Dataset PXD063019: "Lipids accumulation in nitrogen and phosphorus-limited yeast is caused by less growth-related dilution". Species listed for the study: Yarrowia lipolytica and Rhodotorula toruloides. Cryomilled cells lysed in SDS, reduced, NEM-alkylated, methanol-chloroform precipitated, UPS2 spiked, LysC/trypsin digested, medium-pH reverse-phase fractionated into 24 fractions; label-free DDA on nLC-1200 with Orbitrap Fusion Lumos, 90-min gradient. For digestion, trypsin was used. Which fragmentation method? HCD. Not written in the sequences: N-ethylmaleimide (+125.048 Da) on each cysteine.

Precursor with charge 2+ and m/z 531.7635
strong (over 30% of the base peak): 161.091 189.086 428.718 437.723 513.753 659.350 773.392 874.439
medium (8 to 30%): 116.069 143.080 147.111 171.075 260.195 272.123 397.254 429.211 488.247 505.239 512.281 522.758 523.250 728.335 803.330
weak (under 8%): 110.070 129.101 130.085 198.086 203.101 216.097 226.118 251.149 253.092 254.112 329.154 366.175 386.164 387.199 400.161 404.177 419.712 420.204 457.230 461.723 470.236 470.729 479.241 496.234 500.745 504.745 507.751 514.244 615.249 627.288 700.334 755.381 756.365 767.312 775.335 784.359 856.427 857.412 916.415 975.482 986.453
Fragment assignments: 147.111 (y(1) +K) | 260.195 (y(2) +I) | 397.254 (y(3) +H) | 512.281 (y(4) +D) | 659.350 (y(5) +F) | 773.392 (y(6) +N) | 387.199 (y(6)(2+)) | 874.439 (y(7) +T) | 437.723 (y(7)(2+)) | 975.482 (y(8) +T) | 488.247 (y(8)(2+)) | 189.086 (b(2) +ST) | 404.177 (b(4) +TN) | 803.330 (b(7) +FDH) | 916.415 (b(8) +I) | 129.101 (y(1)-18) | 130.085 (y(1)-17) | 755.381 (y(6)-18) | 756.365 (y(6)-17) | 856.427 (y(7)-18) | 857.412 (y(7)-17) | 428.718 (y(7)-18(2+)) | 429.211 (y(7)-17(2+)) | 479.241 (y(8)-18(2+)) | 171.075 (b(2)-18) | 272.123 (b(3)-18) | 386.164 (b(4)-18) | 161.091 (a(2)) | 775.335 (a(7)) | 522.758 (prec-18(2+)) | 523.250 (prec-17(2+)) | 198.086 (int(TN-18)) | 203.101 (int(TT)) | 216.097 (int(TN)) | 251.149 (int(HI)) | 253.092 (int(DH)) | 366.175 (int(DHI)) | 400.161 (int(FDH)) | 110.070 (imm(H))
Top hit: STTNFDHIK
ID confidence: very high, 99%
Other possibilities: n/a
Modified residues: none; Molecular formula: C46H71N13O16; Theoretical neutral mass: 1061.5142 Da; Intensity explained: 77%; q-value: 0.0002; Residues whose order the peaks leave open: none